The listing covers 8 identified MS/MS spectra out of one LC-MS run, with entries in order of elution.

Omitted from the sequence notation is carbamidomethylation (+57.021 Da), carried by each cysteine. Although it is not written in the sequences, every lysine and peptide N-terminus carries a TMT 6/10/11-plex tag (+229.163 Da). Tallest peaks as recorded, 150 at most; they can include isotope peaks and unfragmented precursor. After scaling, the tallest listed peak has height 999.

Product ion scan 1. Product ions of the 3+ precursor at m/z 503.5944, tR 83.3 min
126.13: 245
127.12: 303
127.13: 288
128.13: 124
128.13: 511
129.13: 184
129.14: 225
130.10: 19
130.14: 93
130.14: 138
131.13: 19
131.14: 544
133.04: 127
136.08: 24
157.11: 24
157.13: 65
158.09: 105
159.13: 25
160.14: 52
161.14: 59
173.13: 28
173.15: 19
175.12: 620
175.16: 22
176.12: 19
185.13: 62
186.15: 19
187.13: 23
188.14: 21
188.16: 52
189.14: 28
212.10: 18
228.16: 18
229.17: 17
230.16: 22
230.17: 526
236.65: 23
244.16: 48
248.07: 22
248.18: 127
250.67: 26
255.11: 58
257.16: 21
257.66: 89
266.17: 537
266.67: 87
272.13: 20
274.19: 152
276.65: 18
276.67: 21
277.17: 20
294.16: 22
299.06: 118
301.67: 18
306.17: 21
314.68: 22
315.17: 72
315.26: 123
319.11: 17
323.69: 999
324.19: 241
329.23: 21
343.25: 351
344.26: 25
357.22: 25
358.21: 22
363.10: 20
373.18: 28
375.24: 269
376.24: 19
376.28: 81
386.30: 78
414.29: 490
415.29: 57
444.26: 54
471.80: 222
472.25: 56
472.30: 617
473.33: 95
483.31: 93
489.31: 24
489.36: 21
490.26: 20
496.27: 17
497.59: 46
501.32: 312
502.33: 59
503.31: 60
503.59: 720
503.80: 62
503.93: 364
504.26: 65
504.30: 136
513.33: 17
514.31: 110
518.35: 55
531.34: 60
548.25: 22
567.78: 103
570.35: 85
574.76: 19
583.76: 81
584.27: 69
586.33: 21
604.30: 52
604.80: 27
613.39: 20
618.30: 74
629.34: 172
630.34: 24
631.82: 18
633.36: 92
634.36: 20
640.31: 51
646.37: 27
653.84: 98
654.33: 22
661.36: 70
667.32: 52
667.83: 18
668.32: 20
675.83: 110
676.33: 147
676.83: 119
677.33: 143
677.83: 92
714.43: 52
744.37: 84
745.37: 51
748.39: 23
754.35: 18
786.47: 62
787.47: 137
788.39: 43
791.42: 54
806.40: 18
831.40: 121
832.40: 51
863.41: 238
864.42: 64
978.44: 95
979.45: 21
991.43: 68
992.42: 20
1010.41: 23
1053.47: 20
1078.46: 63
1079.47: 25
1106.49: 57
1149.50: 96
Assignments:
- 126.13: reporter ion
- 127.12: reporter ion
- 127.13: reporter ion
- 128.13: reporter ion
- 128.13: reporter ion
- 129.13: reporter ion
- 129.14: reporter ion
- 130.14: reporter ion
- 130.14: reporter ion
- 131.13: reporter ion
- 131.14: reporter ion
- 133.04: imm. C(cam)
- 157.11: y1-H2O
- 158.09: y1-NH3
- 175.12: y1
- 176.12: y1 M+1
- 230.17: intact tag
- 248.07: SC internal
- 257.16: y2-NH3
- 257.66: y4-NH3++
- 266.17: y4++
- 266.67: y4++ M+1
- 272.13: DR internal
- 274.19: y2
- 314.68: y5-H2O++
- 315.17: y5-NH3++
- 315.26: a1
- 319.11: ASC internal
- 323.69: y5++
- 324.19: y5++ M+1
- 343.25: b1
- 344.26: b1 M+1
- 357.22: y3-H2O
- 358.21: y3-NH3
- 363.10: CSD internal
- 373.18: DRT internal
- 375.24: y3
- 376.24: y3 M+1
- 386.30: a2
- 414.29: b2
- 415.29: b2 M+1
- 472.25: DRTV internal
- 473.33: a3
- 483.31: b3-H2O
- 497.59: prec-H2O+++
- 501.32: b3
- 502.33: b3 M+1
- 503.59: prec+++
- 503.93: prec+++ M+1
- 504.26: prec+++ M+2
- 513.33: y4-H2O
- 514.31: y4-NH3
- 531.34: y4
- 548.25: y9++
- 567.78: b8++
- 574.76: y10-H2O++
- 583.76: y10++
- 584.27: y10++ M+1
- 618.30: b9++
- 629.34: y5-NH3
- 630.34: y5-NH3 M+1
- 633.36: a4
- 634.36: a4 M+1
- 646.37: y5
- 661.36: b4
- 667.83: b10++
- 744.37: y6-NH3
- 745.37: y6-NH3 M+1
- 748.39: b5
- 831.40: y7-NH3
- 832.40: y7-NH3 M+1
- 863.41: b6
- 864.42: b6 M+1
- 978.44: b7
- 991.43: y8-NH3
- 992.42: y8-NH3 M+1
- 1078.46: y9-NH3
- 1079.47: y9-NH3 M+1
- 1149.50: y10-NH3
Rank 1: LASCSDDRTVR
Confidence: high, 99%
Runners-up: n/a
Elemental formula: C57[13C]4H106N19[15N]O22S

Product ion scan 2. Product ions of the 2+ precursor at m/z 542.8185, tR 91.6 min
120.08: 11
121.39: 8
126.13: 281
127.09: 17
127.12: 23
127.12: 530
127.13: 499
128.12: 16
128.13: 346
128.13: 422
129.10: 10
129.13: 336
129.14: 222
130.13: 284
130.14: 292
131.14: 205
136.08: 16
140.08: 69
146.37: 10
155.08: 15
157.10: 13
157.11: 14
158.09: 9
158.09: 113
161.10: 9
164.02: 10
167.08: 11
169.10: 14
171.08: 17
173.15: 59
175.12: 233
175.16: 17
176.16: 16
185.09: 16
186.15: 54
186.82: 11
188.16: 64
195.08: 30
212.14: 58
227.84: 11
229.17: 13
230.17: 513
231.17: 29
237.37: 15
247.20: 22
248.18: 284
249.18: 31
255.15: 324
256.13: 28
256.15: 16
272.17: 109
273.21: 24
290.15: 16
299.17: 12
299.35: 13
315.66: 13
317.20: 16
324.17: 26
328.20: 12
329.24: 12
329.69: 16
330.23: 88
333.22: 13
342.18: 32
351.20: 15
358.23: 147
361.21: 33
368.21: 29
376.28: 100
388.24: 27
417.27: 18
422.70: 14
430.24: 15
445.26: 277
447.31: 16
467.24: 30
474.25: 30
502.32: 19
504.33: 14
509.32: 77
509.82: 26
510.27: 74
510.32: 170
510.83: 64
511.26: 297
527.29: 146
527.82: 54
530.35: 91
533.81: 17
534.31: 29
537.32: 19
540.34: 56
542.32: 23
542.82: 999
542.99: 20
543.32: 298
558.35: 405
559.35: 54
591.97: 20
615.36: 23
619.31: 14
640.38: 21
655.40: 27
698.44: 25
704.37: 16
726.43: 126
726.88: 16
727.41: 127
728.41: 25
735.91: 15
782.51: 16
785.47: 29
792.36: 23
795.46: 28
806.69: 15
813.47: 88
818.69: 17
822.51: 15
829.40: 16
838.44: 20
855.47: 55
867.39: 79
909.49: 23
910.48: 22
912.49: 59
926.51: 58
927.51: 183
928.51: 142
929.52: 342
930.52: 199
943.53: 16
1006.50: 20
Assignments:
- 126.13: reporter ion
- 127.12: reporter ion
- 127.12: reporter ion
- 127.13: reporter ion
- 128.12: reporter ion
- 128.13: reporter ion
- 128.13: reporter ion
- 129.13: reporter ion
- 129.14: reporter ion
- 130.13: reporter ion
- 130.14: reporter ion
- 131.14: reporter ion
- 157.10: SP-CO internal
- 157.11: y1-H2O
- 158.09: y1-NH3
- 167.08: SP-H2O internal
- 169.10: PA internal
- 175.12: y1
- 185.09: SP internal
- 230.17: intact tag
- 231.17: intact tag M+1
- 255.15: y2-NH3
- 256.13: PAS internal
- 256.15: y2-NH3 M+1
- 272.17: y2
- 330.23: a1
- 342.18: y3-NH3
- 358.23: b1
- 417.27: a2
- 430.24: y4
- 445.26: b2
- 510.27: y5-NH3
- 527.29: y5
- 530.35: a3
- 533.81: prec-H2O++
- 540.34: b3-H2O
- 542.82: prec++
- 543.32: prec++ M+1
- 558.35: b3
- 559.35: b3 M+1
- 640.38: y6
- 655.40: b4
- 698.44: a5
- 726.43: b5
- 727.41: y7
- 728.41: y7 M+1
- 785.47: a6
- 795.46: b6-H2O
- 813.47: b6
Rank 1: QSLPASPR
Confidence: high, 99%
Runners-up: n/a
Elemental formula: C44[13C]4H82N13[15N]O14

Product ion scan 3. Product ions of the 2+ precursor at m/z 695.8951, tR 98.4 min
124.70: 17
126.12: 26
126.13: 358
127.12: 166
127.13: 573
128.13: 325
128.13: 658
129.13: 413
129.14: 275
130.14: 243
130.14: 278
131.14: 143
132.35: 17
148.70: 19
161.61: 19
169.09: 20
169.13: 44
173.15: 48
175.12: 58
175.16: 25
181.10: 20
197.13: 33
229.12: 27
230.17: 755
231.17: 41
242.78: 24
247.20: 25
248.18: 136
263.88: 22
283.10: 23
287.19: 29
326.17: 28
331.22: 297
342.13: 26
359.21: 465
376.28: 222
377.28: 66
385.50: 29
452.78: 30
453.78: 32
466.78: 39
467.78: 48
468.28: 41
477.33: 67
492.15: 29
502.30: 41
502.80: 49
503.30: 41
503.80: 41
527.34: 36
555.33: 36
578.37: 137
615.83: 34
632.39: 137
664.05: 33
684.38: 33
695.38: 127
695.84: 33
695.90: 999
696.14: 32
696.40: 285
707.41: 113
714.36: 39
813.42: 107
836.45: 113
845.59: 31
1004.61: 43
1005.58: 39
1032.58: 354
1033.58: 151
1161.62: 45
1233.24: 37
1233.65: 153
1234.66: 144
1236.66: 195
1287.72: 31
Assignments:
- 126.12: reporter ion
- 126.13: reporter ion
- 127.12: reporter ion
- 127.13: reporter ion
- 128.13: reporter ion
- 128.13: reporter ion
- 129.13: reporter ion
- 129.14: reporter ion
- 130.14: reporter ion
- 130.14: reporter ion
- 131.14: reporter ion
- 169.13: PV-CO internal
- 197.13: PV internal
- 229.12: VE internal
- 230.17: intact tag
- 231.17: intact tag M+1
- 326.17: PVE internal
- 331.22: a1
- 359.21: b1
- 376.28: y1
- 377.28: y1 M+1
- 477.33: y2
- 527.34: a3
- 555.33: b3
- 578.37: y3
- 684.38: b4
- 695.90: prec++
- 696.40: prec++ M+1
- 707.41: y4
- 813.42: b5
- 836.45: y5
- 1032.58: y7
- 1033.58: y7 M+1
Rank 1: EPVEETTK
Confidence: high, 99%
Runners-up: n/a
Elemental formula: C55[13C]8H105N11[15N]2O21

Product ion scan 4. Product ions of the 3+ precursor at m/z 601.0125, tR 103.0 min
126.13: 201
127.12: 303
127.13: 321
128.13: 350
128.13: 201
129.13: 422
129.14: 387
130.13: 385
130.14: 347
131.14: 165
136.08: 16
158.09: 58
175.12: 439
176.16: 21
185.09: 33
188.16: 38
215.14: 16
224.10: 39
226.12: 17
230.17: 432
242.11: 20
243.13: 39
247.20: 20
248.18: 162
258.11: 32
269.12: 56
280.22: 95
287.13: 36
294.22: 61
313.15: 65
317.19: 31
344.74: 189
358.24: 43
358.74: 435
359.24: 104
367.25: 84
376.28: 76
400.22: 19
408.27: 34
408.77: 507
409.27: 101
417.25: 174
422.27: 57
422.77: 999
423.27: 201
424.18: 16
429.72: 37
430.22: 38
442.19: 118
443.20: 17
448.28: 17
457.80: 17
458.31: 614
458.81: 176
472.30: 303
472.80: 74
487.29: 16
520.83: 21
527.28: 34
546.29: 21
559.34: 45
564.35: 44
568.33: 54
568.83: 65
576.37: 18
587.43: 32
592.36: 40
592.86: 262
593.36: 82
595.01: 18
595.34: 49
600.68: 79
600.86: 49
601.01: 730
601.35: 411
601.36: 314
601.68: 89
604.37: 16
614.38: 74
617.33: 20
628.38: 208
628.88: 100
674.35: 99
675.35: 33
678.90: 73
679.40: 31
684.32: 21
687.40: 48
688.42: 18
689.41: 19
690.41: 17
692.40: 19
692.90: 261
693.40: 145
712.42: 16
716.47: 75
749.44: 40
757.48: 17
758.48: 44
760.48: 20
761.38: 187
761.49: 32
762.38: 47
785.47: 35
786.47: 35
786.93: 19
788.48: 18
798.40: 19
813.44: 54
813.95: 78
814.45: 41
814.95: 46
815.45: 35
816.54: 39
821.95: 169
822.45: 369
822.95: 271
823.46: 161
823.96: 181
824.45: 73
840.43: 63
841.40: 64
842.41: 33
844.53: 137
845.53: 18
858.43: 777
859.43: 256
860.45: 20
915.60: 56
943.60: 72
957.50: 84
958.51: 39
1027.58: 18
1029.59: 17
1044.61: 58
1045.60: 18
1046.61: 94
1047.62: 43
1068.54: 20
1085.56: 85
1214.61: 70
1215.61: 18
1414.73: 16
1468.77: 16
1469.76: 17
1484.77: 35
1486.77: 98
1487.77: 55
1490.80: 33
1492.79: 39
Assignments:
- 126.13: reporter ion
- 127.12: reporter ion
- 127.13: reporter ion
- 128.13: reporter ion
- 128.13: reporter ion
- 129.13: reporter ion
- 129.14: reporter ion
- 130.13: reporter ion
- 130.14: reporter ion
- 131.14: reporter ion
- 158.09: y1-NH3
- 175.12: y1
- 185.09: PS internal
- 215.14: EL-CO internal
- 224.10: PSG-H2O internal
- 230.17: intact tag
- 242.11: PSG internal
- 243.13: EL internal
- 258.11: EQ internal
- 287.13: y2-NH3
- 294.22: b1++
- 313.15: PSGA internal
- 358.74: b2++
- 359.24: b2++ M+1
- 400.22: y3-NH3
- 417.25: y3
- 422.77: b3++
- 423.27: b3++ M+1
- 429.72: y8++
- 430.22: y8++ M+1
- 442.19: PSGAE internal
- 443.20: PSGAE internal M+1
- 472.30: b4++
- 472.80: b4++ M+1
- 520.83: b5++
- 546.29: y4
- 564.35: b6++
- 587.43: b1
- 592.86: b7++
- 593.36: b7++ M+1
- 595.01: prec-H2O+++
- 595.34: prec-NH3+++
- 601.01: prec+++
- 601.35: prec+++ M+1
- 601.68: prec+++ M+2
- 617.33: y5
- 628.38: b8++
- 628.88: b8++ M+1
- 674.35: y6
- 675.35: y6 M+1
- 692.90: b9++
- 693.40: b9++ M+1
- 716.47: b2
- 749.44: b10++
- 761.38: y7
- 762.38: y7 M+1
- 816.54: a3
- 840.43: y8-H2O
- 841.40: y8-NH3
- 842.41: y8-NH3 M+1
- 844.53: b3
- 845.53: b3 M+1
- 858.43: y8
- 859.43: y8 M+1
- 915.60: a4
- 943.60: b4
- 957.50: y9
- 958.51: y9 M+1
- 1068.54: y10-NH3
- 1085.56: y10
- 1214.61: y11
- 1215.61: y11 M+1
Rank 1: KEQVPSGAELER
Confidence: high, 99%
Runners-up: n/a
Elemental formula: C72[13C]8H135N19[15N]2O25

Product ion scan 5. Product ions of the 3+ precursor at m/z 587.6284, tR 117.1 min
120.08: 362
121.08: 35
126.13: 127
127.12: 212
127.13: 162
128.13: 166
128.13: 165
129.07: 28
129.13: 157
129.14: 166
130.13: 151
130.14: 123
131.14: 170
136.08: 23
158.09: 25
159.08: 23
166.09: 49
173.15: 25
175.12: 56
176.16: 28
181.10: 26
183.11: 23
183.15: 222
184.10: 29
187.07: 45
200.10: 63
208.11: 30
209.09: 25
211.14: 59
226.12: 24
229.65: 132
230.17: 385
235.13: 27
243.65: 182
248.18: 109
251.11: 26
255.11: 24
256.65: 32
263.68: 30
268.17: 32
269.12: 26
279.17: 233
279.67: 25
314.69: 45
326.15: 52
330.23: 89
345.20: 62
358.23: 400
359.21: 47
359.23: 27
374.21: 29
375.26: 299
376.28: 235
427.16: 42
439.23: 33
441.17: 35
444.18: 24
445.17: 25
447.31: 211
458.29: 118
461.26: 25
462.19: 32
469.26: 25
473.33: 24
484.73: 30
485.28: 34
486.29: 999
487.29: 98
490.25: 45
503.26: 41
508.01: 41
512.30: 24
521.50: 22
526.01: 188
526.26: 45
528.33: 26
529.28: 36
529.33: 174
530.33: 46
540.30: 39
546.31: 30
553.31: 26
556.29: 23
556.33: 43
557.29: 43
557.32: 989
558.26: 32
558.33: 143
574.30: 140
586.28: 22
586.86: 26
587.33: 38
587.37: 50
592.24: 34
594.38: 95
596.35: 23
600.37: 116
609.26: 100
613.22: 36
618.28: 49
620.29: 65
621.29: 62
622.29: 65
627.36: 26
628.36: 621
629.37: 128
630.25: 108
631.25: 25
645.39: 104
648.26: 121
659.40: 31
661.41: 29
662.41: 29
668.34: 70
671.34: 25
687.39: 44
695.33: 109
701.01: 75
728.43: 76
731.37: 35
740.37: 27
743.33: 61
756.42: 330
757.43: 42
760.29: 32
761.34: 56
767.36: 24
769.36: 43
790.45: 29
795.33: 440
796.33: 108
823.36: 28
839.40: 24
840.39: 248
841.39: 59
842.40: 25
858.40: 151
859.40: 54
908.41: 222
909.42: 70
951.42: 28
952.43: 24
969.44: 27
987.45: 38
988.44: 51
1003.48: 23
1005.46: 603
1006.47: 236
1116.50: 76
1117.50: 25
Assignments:
- 120.08: imm. F
- 121.08: imm. F M+1
- 126.13: reporter ion
- 127.12: reporter ion
- 127.13: reporter ion
- 128.13: reporter ion
- 128.13: reporter ion
- 129.13: reporter ion
- 129.14: reporter ion
- 130.13: reporter ion
- 130.14: reporter ion
- 131.14: reporter ion
- 159.08: GE-CO internal
- 166.09: y1
- 183.15: PL-CO internal
- 187.07: GE internal
- 200.10: QA internal
- 211.14: PL internal
- 226.12: QP internal
- 230.17: intact tag
- 268.17: PLG internal
- 330.23: a1
- 358.23: b1
- 359.23: b1 M+1
- 444.18: RDGD internal
- 458.29: a2
- 469.26: b2-NH3
- 486.29: b2
- 487.29: b2 M+1
- 529.33: a3
- 530.33: a3 M+1
- 540.30: b3-NH3
- 553.31: PLGER internal
- 557.32: b3
- 558.26: y10-H2O++
- 558.33: b3 M+1
- 592.24: y5-NH3
- 600.37: a4
- 609.26: y5
- 628.36: b4
- 629.37: b4 M+1
- 668.34: PLGERD internal
- 728.43: a5
- 756.42: b5
- 757.43: b5 M+1
- 795.33: y7
- 796.33: y7 M+1
- 908.41: y8
- 909.42: y8 M+1
- 987.45: y9-H2O
- 988.44: y9-NH3
- 1005.46: y9
- 1006.47: y9 M+1
- 1116.50: y10-NH3
- 1117.50: y10-NH3 M+1
Rank 1: QQAAQPLGERDGDF
Confidence: high, 99%
Runners-up: n/a
Elemental formula: C72[13C]4H118N21[15N]O26

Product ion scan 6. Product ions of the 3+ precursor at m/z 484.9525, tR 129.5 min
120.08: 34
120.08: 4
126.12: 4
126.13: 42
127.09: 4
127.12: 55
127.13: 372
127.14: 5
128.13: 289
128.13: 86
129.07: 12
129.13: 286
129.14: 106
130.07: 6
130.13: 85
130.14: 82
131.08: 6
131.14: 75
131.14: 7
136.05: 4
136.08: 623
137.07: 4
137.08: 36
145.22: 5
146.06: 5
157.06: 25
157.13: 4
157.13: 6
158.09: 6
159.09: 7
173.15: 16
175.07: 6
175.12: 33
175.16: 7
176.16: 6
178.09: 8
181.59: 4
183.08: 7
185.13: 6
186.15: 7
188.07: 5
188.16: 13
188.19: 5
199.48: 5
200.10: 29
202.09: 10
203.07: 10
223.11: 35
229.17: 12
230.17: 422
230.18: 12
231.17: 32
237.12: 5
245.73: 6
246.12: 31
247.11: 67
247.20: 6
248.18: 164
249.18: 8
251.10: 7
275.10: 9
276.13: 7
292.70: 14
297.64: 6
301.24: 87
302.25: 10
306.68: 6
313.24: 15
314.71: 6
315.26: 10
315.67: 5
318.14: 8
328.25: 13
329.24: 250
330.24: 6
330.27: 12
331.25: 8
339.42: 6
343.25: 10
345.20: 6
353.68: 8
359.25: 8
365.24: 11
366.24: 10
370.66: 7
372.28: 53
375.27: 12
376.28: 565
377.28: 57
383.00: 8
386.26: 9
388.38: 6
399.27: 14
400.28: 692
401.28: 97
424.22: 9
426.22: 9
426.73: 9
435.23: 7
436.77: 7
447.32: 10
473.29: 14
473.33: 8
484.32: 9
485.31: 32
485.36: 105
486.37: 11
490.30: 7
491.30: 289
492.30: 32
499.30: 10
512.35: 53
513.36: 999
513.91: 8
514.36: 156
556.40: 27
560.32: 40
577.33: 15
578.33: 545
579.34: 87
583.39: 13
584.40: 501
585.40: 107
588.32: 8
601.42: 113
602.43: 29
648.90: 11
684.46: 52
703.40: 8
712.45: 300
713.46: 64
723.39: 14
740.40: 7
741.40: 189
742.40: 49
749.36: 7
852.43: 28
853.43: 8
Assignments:
- 126.12: reporter ion
- 126.13: reporter ion
- 127.12: reporter ion
- 127.13: reporter ion
- 127.14: reporter ion
- 128.13: reporter ion
- 128.13: reporter ion
- 129.13: reporter ion
- 129.14: reporter ion
- 130.13: reporter ion
- 130.14: reporter ion
- 131.14: reporter ion
- 131.14: reporter ion
- 136.08: imm. Y
- 137.08: imm. Y M+1
- 157.13: AL-CO internal
- 175.07: SD-CO internal
- 185.13: AL internal
- 200.10: AQ internal
- 203.07: SD internal
- 223.11: YS-CO internal
- 230.17: intact tag
- 231.17: intact tag M+1
- 251.10: YS internal
- 301.24: a1
- 302.25: a1 M+1
- 329.24: b1
- 330.24: b1 M+1
- 359.25: y1-NH3
- 372.28: a2
- 376.28: y1
- 377.28: y1 M+1
- 400.28: b2
- 401.28: b2 M+1
- 426.22: y5-H2O++
- 426.73: y5-H2O++ M+1
- 435.23: y5++
- 473.29: y2-H2O
- 491.30: y2
- 492.30: y2 M+1
- 513.36: b3
- 514.36: b3 M+1
- 556.40: a4
- 560.32: y3-H2O
- 578.33: y3
- 579.34: y3 M+1
- 584.40: b4
- 585.40: b4 M+1
- 684.46: a5
- 712.45: b5
- 713.46: b5 M+1
- 723.39: y4-H2O
- 741.40: y4
- 742.40: y4 M+1
- 852.43: y5-NH3
- 853.43: y5-NH3 M+1
Rank 1: VALAQYSDK
Confidence: high, 99%
Runners-up: n/a
Elemental formula: C60[13C]8H111N13[15N]2O19

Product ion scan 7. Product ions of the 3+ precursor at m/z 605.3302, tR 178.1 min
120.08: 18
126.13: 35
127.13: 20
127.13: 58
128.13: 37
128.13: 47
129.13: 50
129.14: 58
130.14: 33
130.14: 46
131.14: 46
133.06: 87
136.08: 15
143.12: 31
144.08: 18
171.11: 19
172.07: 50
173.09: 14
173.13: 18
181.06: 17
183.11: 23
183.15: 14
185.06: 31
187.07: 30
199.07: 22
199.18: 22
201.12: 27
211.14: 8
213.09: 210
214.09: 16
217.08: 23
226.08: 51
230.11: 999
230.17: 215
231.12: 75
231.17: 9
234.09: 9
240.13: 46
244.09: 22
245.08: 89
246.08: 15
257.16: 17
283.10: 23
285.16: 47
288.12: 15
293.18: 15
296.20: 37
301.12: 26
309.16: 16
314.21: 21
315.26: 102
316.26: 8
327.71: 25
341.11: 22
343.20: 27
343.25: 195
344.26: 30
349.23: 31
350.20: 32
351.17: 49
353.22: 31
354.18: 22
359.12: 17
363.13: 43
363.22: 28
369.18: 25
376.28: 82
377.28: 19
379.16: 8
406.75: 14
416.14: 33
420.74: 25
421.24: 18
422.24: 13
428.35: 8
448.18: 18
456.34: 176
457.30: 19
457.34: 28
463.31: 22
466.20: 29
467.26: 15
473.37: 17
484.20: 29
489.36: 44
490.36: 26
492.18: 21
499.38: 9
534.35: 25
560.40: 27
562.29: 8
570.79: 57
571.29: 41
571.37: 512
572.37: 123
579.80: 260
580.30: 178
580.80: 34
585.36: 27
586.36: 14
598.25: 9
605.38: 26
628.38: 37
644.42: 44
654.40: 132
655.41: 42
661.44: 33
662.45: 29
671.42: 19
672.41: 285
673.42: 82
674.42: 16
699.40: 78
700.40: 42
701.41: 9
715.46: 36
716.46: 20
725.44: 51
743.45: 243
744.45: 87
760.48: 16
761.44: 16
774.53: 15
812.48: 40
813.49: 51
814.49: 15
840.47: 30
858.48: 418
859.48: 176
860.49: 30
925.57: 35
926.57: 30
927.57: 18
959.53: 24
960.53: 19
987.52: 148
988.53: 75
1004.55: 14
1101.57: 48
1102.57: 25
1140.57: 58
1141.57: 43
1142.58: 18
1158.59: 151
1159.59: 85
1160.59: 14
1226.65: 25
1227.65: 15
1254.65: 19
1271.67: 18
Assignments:
- 126.13: reporter ion
- 127.13: reporter ion
- 127.13: reporter ion
- 128.13: reporter ion
- 128.13: reporter ion
- 129.13: reporter ion
- 129.14: reporter ion
- 130.14: reporter ion
- 130.14: reporter ion
- 131.14: reporter ion
- 133.06: y1
- 143.12: GL-CO internal
- 144.08: NG-CO internal
- 171.11: GL internal
- 172.07: NG internal
- 173.09: TA internal
- 173.13: LS-CO internal
- 183.11: LS-H2O internal
- 183.15: LP-CO internal
- 187.07: AD internal
- 199.07: DT-H2O internal
- 201.12: LS internal
- 211.14: LP internal
- 213.09: y2-NH3
- 214.09: y2-NH3 M+1
- 217.08: DT internal
- 226.08: EN-H2O internal
- 230.11: y2
- 230.17: intact tag
- 231.12: y2 M+1
- 231.17: intact tag M+1
- 244.09: EN internal
- 245.08: DE internal
- 246.08: DE internal M+1
- 283.10: ENG-H2O internal
- 285.16: NGL internal
- 288.12: DTA internal
- 296.20: LLS-H2O internal
- 301.12: ENG internal
- 314.21: LLS internal
- 315.26: a1
- 316.26: a1 M+1
- 341.11: DEN-H2O internal
- 343.20: y3
- 343.25: b1
- 344.26: b1 M+1
- 359.12: DEN internal
- 416.14: DENG internal
- 428.35: a2
- 456.34: b2
- 457.34: b2 M+1
- 571.37: b3
- 572.37: b3 M+1
- 644.42: a4
- 654.40: b4-H2O
- 655.41: b4-H2O M+1
- 672.41: b4
- 673.42: b4 M+1
- 674.42: b4 M+2
- 715.46: a5
- 716.46: a5 M+1
- 725.44: b5-H2O
- 743.45: b5
- 744.45: b5 M+1
- 840.47: b6-H2O
- 858.48: b6
- 859.48: b6 M+1
- 860.49: b6 M+2
- 959.53: a7
- 960.53: a7 M+1
- 987.52: b7
- 988.53: b7 M+1
- 1101.57: b8
- 1102.57: b8 M+1
- 1140.57: b9-H2O
- 1141.57: b9-H2O M+1
- 1142.58: b9-H2O M+2
- 1158.59: b9
- 1159.59: b9 M+1
- 1160.59: b9 M+2
- 1254.65: b10-NH3
- 1271.67: b10
Rank 1: ILDTADENGLLSLPN
Confidence: high, 99%
Runners-up: n/a
Elemental formula: C76[13C]4H133N18[15N]O28
Apparently also in the isolation window: NLQNLLILTAIK, 3+, precursor 604.73. Ions: y1 376.28, b2 457.30, y2 489.36, y3 560.40, b3 585.36, y4 661.44, b4 699.40, y5 774.53, b5 812.48, b6 925.57

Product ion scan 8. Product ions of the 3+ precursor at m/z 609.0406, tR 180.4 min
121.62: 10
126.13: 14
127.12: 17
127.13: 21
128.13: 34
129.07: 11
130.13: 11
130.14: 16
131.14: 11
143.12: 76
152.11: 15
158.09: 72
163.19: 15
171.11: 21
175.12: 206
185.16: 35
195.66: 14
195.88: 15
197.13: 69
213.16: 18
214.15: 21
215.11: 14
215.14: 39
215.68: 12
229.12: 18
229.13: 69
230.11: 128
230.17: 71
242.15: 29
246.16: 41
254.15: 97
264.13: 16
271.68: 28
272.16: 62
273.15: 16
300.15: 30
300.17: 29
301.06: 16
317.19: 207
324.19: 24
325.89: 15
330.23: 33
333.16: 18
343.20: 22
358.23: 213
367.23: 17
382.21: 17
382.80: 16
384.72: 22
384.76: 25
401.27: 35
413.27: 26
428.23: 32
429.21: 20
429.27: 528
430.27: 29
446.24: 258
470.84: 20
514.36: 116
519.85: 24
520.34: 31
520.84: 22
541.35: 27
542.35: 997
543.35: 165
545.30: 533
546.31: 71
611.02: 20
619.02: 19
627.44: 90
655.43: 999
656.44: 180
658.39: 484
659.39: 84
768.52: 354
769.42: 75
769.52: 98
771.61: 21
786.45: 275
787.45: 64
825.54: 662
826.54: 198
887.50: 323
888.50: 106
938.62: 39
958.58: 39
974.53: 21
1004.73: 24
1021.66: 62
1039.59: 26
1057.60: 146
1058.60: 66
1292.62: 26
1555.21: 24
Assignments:
- 126.13: reporter ion
- 127.12: reporter ion
- 127.13: reporter ion
- 128.13: reporter ion
- 130.13: reporter ion
- 130.14: reporter ion
- 131.14: reporter ion
- 143.12: LG-CO internal
- 158.09: y1-NH3
- 171.11: LG internal
- 175.12: y1
- 185.16: LV-CO internal
- 197.13: LT-H2O internal
- 213.16: LV internal
- 214.15: QL-CO internal
- 215.11: y4-NH3++
- 215.14: LT internal
- 229.12: VE internal
- 229.13: y2-NH3
- 230.11: TQ internal
- 230.17: intact tag
- 242.15: QL internal
- 246.16: y2
- 254.15: GLT-H2O internal
- 272.16: GLT internal
- 273.15: y5++
- 300.15: VEA internal
- 300.17: y3-NH3
- 317.19: y3
- 330.23: a1
- 343.20: LTQ internal
- 358.23: b1
- 384.72: y7-H2O++
- 401.27: a2
- 428.23: y4-H2O
- 429.21: y4-NH3
- 429.27: b2
- 430.27: b2 M+1
- 446.24: y4
- 514.36: a3
- 542.35: b3
- 543.35: b3 M+1
- 545.30: y5
- 546.31: y5 M+1
- 627.44: a4
- 655.43: b4
- 656.44: b4 M+1
- 658.39: y6
- 659.39: y6 M+1
- 768.52: b5
- 769.42: y7-NH3
- 769.52: b5 M+1
- 786.45: y7
- 787.45: y7 M+1
- 825.54: b6
- 826.54: b6 M+1
- 887.50: y8
- 888.50: y8 M+1
- 938.62: b7
- 1021.66: b8-H2O
- 1039.59: y10-H2O
- 1057.60: y10
- 1058.60: y10 M+1
Rank 1: QALLLGLTQLVEAAR
Confidence: high, 99%
Runners-up: n/a
Elemental formula: C79[13C]4H146N21[15N]O23

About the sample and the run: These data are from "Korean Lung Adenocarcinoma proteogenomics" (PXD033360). The analysed material came from Homo sapiens. Recorded for this sample: material: lung tissue; clinical group: never-smoker lung adenocarcinoma without EGFR or ALK alteration; extract: tryptic peptides, high-pH reversed-phase fraction, global proteome; fraction: 10. The digestion used trypsin. Instrument: Q Exactive (fragmentation by HCD).